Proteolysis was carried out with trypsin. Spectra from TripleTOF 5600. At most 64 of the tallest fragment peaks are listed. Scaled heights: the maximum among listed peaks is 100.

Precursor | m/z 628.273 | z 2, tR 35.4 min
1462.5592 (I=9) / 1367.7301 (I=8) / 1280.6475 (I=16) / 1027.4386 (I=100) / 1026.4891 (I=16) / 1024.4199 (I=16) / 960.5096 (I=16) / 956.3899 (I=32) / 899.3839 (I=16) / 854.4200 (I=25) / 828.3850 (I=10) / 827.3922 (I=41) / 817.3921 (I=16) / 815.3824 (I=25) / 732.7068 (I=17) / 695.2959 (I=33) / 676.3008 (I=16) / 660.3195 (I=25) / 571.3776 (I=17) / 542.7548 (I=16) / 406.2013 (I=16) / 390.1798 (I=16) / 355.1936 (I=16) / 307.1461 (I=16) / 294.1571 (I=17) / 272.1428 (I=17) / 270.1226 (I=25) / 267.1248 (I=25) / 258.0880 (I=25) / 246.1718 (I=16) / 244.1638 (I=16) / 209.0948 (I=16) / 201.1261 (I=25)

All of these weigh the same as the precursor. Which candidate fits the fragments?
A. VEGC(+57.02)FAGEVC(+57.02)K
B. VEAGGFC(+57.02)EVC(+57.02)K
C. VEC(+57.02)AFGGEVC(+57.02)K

B fits best.

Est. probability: 0.99
Peaks accounted for: 201.1261 (a2+); 307.1461 (y2+); 695.2959 (y5+); 899.3839 (y7+); 956.3899 (y8+); 1027.4386 (y9+)